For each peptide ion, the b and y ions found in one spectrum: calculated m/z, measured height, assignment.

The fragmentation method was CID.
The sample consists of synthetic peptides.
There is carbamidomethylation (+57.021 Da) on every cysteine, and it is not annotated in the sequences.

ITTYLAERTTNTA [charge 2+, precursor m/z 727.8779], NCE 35
215.139/1 = b2;305.146/11 = y3;316.187/1 = b3
332.175/1 = y6++;406.193/8 = y4;432.215/1 = y8++
474.761/2 = b8++;479.250/10 = b4;488.757/2 = y9++
507.241/12 = y5;525.285/4 = b9++;570.288/2 = y10++
575.809/6 = b10++;592.334/16 = b5;620.812/11 = y11++
632.830/53 = b11++;663.342/43 = y6;663.371/43 = b6
671.336/3 = y12++;683.354/100 = b12++;792.385/49 = y7
792.414/49 = b7;863.422/53 = y8;948.515/50 = b8
976.506/22 = y9;1049.563/51 = b9;1139.569/8 = y10
1150.610/70 = b10;1240.617/8 = y11;1264.653/56 = b11
1341.664/1 = y12;1365.701/1 = b12

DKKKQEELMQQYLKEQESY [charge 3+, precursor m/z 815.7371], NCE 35
244.129/1 = b2;269.113/9 = y2;372.224/3 = b3
379.214/2 = b6++;392.180/2 = y6++;398.156/3 = y3
443.735/5 = b7++;500.277/10 = b8++;500.319/10 = b4
526.214/4 = y4;530.253/1 = y8++;565.797/23 = b9++
594.283/3 = y9++;628.378/9 = b5;629.827/15 = b10++
655.257/7 = y5;658.312/7 = y10++;693.856/72 = b11++
723.832/7 = y11++;757.420/10 = b6;775.388/64 = b12++
780.374/21 = y12++;783.352/62 = y6;831.930/47 = b13++
844.895/2 = y13++;886.463/5 = b7;895.977/49 = b14++
896.436/49 = y7;909.417/6 = y14++;960.498/17 = b15++
973.446/7 = y15++;999.547/12 = b8;1024.528/46 = b16++
1037.494/11 = y16++;1059.499/25 = y8;1089.049/100 = b17++
1101.541/16 = y17++;1130.587/8 = b9;1132.565/36 = b18++
1165.589/3 = y18++;1187.558/6 = y9;1258.646/4 = b10
1315.616/3 = y10;1386.705/3 = b11;1446.657/2 = y11
1549.768/1 = b12;1559.741/1 = y12;1662.852/1 = b13
1688.784/1 = y13

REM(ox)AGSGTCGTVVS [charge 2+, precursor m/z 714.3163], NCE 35
205.118/1 = y2;286.151/1 = b2;304.187/1 = y3
405.234/1 = y4;433.186/2 = b3;462.256/1 = y5
504.223/1 = b4;512.203/41 = b10++;561.245/2 = b5
562.727/6 = b11++;612.261/43 = b12++;622.286/3 = y6
648.277/9 = b6;661.795/100 = b13++;705.298/6 = b7
723.334/1 = y7;780.356/2 = y8;806.346/3 = b8
867.388/1 = y9;924.409/1 = y10;966.377/3 = b9
995.446/1 = y11;1023.398/1 = b10;1124.446/5 = b11
1142.482/1 = y12;1223.514/12 = b12;1271.524/1 = y13
1322.583/1 = b13

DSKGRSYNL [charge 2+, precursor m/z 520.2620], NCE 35
194.595/1 = b4++;203.066/4 = b2;246.145/8 = y2
272.646/1 = b5++;316.162/1 = b6++;326.674/1 = y5++
331.161/5 = b3;355.185/1 = y6++;397.693/37 = b7++
409.208/3 = y3;454.715/42 = b8++;496.240/2 = y4
544.284/7 = b5;631.316/4 = b6;652.341/5 = y5
709.363/100 = y6;794.379/21 = b7;837.458/10 = y7
908.422/4 = b8;924.490/1 = y8

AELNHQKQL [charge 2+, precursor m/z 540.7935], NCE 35
201.087/10 = b2;260.160/9 = y2;327.190/5 = y5++
347.169/12 = b6++;384.212/6 = y6++;388.255/14 = y3
428.214/21 = b4;440.754/33 = y7++;475.246/100 = b8++
505.275/18 = y8++;516.314/35 = y4;565.273/12 = b5
653.373/11 = y5;693.331/26 = b6;767.416/9 = y6
821.426/83 = b7;880.500/8 = y7;949.485/4 = b8